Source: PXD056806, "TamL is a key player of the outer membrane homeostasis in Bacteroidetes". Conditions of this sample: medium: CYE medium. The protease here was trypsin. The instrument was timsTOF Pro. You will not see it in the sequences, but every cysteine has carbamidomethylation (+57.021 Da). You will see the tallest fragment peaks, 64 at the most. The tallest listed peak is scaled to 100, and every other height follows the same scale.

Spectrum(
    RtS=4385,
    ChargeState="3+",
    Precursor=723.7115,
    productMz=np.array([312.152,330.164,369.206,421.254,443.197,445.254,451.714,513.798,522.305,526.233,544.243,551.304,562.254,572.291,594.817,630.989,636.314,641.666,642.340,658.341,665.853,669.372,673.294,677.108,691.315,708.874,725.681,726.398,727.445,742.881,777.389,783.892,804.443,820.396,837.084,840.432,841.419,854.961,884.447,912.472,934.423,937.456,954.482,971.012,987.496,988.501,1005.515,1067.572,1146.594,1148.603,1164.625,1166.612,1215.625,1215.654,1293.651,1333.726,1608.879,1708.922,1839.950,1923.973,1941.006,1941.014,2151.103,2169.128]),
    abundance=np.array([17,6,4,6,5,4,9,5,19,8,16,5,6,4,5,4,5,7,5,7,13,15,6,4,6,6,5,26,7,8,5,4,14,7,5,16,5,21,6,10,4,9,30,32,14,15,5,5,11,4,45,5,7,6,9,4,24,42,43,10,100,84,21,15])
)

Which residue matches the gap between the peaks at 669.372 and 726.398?
Gap 57.026: glycine (G), residue mass 57.021.

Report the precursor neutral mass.
Mass (neutral) 2168.113 Da, computed as (m/z − 1.00728) × 3.

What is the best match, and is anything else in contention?
EVTMTFKPAPINNGFTFVR, 0.99

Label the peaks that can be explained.
mz,ion
1941.006,y17
1164.625,y10
1839.950,y16
1708.922,y15
971.012,y17^2
954.482,y8
726.398,y6
854.961,y15^2
522.305,y4
312.152,b3-H2O
840.432,y7
544.243,b5-H2O
2169.128,precursor
988.501,b9-H2O 13C
669.372,y5
987.496,b9-H2O
804.443,y14^2
1146.594,y10-H2O
1923.973,y17-NH3
937.456,y8-NH3
658.341,y12-NH3^2
820.396,b7-NH3
562.254,b5
421.254,y3
330.164,b3
1215.654,b11
691.315,b6-H2O
1067.572,y9
1005.515,b9
443.197,b4-H2O

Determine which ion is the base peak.
The peak at m/z 1941.006 is the ion y17, which here means the last 17 residues (TMTFKPAPINNGFTFVR), charge 1+.

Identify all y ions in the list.
y3, y4, y5, y6, y7, y8, y9, y10, y14, y15, y16 and y17.

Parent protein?
Multifunctional fusion protein (fabZ, A0A1M5SPV4), residues 26 to 44.

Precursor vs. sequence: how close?
The error is +1.8 ppm, given a calculated m/z of 723.7102.